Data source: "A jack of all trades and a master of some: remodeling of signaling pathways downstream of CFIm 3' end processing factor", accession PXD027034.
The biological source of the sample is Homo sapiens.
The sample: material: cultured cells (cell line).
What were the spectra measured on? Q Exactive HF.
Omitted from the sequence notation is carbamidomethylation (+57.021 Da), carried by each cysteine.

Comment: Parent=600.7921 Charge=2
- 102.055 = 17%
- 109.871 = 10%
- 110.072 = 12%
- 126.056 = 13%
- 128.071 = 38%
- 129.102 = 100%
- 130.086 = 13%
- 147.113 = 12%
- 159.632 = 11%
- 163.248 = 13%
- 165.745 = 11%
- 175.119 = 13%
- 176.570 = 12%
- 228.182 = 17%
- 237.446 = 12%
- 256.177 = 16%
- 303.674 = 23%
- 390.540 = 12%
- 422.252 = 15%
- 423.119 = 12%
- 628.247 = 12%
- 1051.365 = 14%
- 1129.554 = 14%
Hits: none found
Measured neutral mass: 1199.570 Da